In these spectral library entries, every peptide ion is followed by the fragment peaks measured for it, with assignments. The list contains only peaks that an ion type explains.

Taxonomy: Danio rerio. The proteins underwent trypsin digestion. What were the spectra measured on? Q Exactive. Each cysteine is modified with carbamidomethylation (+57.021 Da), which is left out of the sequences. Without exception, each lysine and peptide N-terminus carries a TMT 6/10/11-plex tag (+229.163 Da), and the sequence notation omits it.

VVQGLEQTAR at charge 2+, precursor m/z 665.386
101.072 6 immonium Q
102.056 5 immonium E
112.087 4 immonium R-17
158.092 8 y1-17
175.119 27 y1
229.129 3 y2-17
230.170 100 tag ion
246.156 2 y2
285.156 2 internal VQG
301.244 24 a1
329.239 30 b1
330.178 2 y3-17
400.311 3 a2
428.214 3 internal QGLE
428.307 13 b2
475.262 9 y4
528.372 4 a3
556.366 9 b3
613.387 19 b4
698.478 7 a5
726.469 12 b5
774.411 8 y7
827.519 3 a6
855.511 12 b6
885.446 4 y8-17
902.467 8 y8
1001.539 17 y9
Estimated probability: 0.99

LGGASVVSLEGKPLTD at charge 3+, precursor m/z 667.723
102.055 4 immonium E
169.097 3 internal SV-18
173.129 12 internal SL-28
183.149 34 internal PL-28
187.107 4 internal SV
201.123 4 internal SL
211.144 18 internal PL
215.139 6 internal LT
217.082 3 y2-18
230.170 100 tag ion
235.092 13 y2
312.192 6 internal PLT
315.260 6 a1
330.166 5 y3-18
343.254 10 b1
387.291 5 internal GK-28
400.276 4 b2
415.287 27 internal GK
427.219 7 y4-18
445.229 12 y4
457.297 11 b3
500.340 10 a4
526.318 4 internal EGK-18
528.335 28 b4
544.329 20 internal EGK
587.371 14 a5
597.356 34 b5-18
615.366 80 b5
625.420 3 internal GKPL
657.412 5 internal LEGK
686.440 24 a6
696.423 10 b6-18
714.435 55 b6
728.420 3 y12-18^2
778.977 4 b12^2
802.487 3 y5
813.503 16 b7
841.498 3 y6-18
859.508 15 y6
882.524 21 b8-18
900.534 12 b8
970.538 4 y7-18
988.552 7 y7
Estimated probability: 0.99

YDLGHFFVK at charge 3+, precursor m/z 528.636
110.072 100 immonium H
120.081 45 immonium F
230.171 32 tag ion
376.277 21 y1
475.344 8 y2
508.262 32 b2
621.347 6 b3
622.414 10 y3
678.367 48 b4
Estimated probability: 0.99

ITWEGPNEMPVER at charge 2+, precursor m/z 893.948
102.056 2 immonium E
112.088 2 immonium R-17
158.092 2 y1-17
159.092 2 immonium W
169.134 10 internal PV-28
175.119 38 y1
197.129 6 internal PV
212.104 5 internal PN
229.119 2 internal VE
230.170 100 tag ion
269.125 6 internal GPN
287.135 7 y2-17
288.135 2 internal TW
304.162 3 y2
315.259 29 a1
326.172 5 internal PVE
328.170 2 internal MPV
341.146 9 internal PNE
343.254 36 b1
398.167 6 internal EGPN
416.308 2 a2
426.292 6 b2-18
444.302 25 b2
483.256 19 y4-17
500.283 16 y4
602.388 8 a3
630.382 7 b3
631.324 22 y5
731.430 6 a4
742.356 2 y6-18
759.423 18 b4
760.365 2 y6
816.444 14 b5
857.382 3 y7-17
971.465 3 y8
1011.449 2 y9-17
1027.539 6 b7
1028.479 29 y9
1128.590 2 a8
1156.583 13 b8
1287.618 5 b9
1343.599 7 y11
1344.606 9 y11+i
1444.654 14 y12
1445.652 23 y12+i
Estimated probability: 0.99

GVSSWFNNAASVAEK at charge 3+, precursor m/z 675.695
120.081 100 immonium F
159.092 17 immonium W
230.170 88 tag ion
376.275 58 y1
473.291 16 b3
505.318 52 y2
532.327 16 a4
542.313 19 b4-18
560.325 82 b4
576.357 66 y3
718.409 20 a5
746.404 67 b5
762.459 18 y5
893.473 20 b6
Estimated probability: 0.99

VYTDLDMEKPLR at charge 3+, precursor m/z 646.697
104.053 3 immonium M
112.087 3 immonium R-17
136.076 24 immonium Y
158.092 3 y1-17
175.119 28 y1
230.170 100 tag ion
271.177 3 y2-17
301.244 18 a1
329.239 16 b1
368.229 8 y3-17
371.760 6 y4^2
385.256 25 y3
492.302 9 b2
501.802 12 y6^2
618.349 3 internal MEK
708.376 21 b4
742.513 3 y4
805.432 3 y11^2
936.487 15 b6
1002.596 3 y6
1117.620 3 y7
1196.572 3 b8
Estimated probability: 0.99